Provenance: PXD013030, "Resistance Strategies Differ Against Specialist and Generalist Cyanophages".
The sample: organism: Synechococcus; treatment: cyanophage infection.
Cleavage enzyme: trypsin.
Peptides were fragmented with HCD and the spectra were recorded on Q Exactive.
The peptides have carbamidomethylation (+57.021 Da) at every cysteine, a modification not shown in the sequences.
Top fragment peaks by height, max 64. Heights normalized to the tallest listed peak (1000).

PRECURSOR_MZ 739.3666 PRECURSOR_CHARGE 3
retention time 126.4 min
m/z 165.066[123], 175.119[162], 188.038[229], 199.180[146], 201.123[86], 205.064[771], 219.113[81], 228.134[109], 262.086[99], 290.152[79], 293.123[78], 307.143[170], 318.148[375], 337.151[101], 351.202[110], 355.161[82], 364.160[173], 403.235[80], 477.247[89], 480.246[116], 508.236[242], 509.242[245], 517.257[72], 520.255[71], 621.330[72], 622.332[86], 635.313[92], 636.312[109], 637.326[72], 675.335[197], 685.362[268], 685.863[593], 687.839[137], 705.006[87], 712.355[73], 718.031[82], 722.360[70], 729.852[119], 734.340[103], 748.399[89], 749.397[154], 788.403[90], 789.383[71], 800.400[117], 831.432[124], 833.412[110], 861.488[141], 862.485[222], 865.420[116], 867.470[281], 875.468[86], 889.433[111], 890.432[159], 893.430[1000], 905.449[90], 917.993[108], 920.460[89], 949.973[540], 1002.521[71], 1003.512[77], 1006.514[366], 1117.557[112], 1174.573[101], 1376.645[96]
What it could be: {"GM[Oxidation]IIGENNRPQDLEINVCK": 0.90}
Elemental formula: C91H154N28O32S2 | Error: +2.4 ppm | Explained intensity: 35% | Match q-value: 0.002
Fragment ions:
m/z 165.066[123] "unknown", 175.119[162] "unknown", 188.038[229] "unknown", 199.180[146] "unknown", 201.123[86] "unknown", 205.064[771] "b2", 219.113[81] "unknown", 228.134[109] "unknown", 262.086[99] "unknown", 290.152[79] "a3", 293.123[78] "unknown", 307.143[170] "y2", 318.148[375] "b3", 337.151[101] "unknown", 351.202[110] "unknown", 355.161[82] "unknown", 364.160[173] "unknown", 403.235[80] "unknown", 477.247[89] "unknown", 480.246[116] "unknown", 508.236[242] "unknown", 509.242[245] "unknown", 517.257[72] "unknown", 520.255[71] "y4", 621.330[72] "unknown", 622.332[86] "unknown", 635.313[92] "unknown", 636.312[109] "unknown", 637.326[72] "unknown", 675.335[197] "unknown", 685.362[268] "unknown", 685.863[593] "unknown", 687.839[137] "unknown", 705.006[87] "unknown", 712.355[73] "unknown", 718.031[82] "precursor-CH4SO^3+", 722.360[70] "unknown", 729.852[119] "unknown", 734.340[103] "unknown", 748.399[89] "unknown", 749.397[154] "unknown", 788.403[90] "unknown", 789.383[71] "unknown", 800.400[117] "y13^2+", 831.432[124] "unknown", 833.412[110] "unknown", 861.488[141] "unknown", 862.485[222] "unknown", 865.420[116] "unknown", 867.470[281] "unknown", 875.468[86] "y7", 889.433[111] "unknown", 890.432[159] "unknown", 893.430[1000] "y15^2+", 905.449[90] "unknown", 917.993[108] "unknown", 920.460[89] "unknown", 949.973[540] "y16^2+", 1002.521[71] "unknown", 1003.512[77] "unknown", 1006.514[366] "y17^2+", 1117.557[112] "unknown", 1174.573[101] "unknown", 1376.645[96] "unknown"